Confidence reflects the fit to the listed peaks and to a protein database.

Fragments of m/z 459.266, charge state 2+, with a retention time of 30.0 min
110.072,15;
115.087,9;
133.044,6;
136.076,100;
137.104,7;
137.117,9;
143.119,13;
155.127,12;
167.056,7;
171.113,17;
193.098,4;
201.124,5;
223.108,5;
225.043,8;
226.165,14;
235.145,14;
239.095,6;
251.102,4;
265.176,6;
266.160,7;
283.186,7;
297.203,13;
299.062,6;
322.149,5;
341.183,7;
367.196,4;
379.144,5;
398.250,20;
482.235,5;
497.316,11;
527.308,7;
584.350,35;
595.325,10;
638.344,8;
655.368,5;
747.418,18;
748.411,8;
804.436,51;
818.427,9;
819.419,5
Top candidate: LGYSVTAAK(+8.01) (firm)
PTMs: a heavy SILAC label on K9
Formula: C35[13C]6H68N8[15N]2O13
Monoisotopic mass: 916.5109 Da
Protein match: Sideroflexin-3 (SFXN3, Q9BWM7)
Protein's organism: Homo sapiens
Stretches of unproven order: none
Annotation: [(136.08, "imm(Y)"), (137.12, "y1-H2O"), (143.12, "a2"), (155.13, "y1"), (171.11, "b2"), (201.12, "internal VT"), (223.11, "internal YS-CO"), (226.17, "y2"), (251.10, "internal YS"), (297.20, "y3"), (398.25, "y4"), (497.32, "y5"), (584.35, "y6"), (747.42, "y7"), (804.44, "y8")]

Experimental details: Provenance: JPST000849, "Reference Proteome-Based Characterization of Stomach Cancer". The sample comes from Homo sapiens. Quantitative proteomic characterization of stomach (gastric) cancer cell lines using a SILAC-labelled reference proteome as an internal standard. Several gastric cancer cell lines (SNU-1, SNU-5, SNU-16, MKN-45, MKN-74) were analysed with replicates and peptide fractionation. Conditions of this sample: strain: MKN-74; material: cells; health: stomach cancer; fraction: fraction 7. The peptides come from proteins digested with trypsin. Acquisition: HCD on Q Exactive.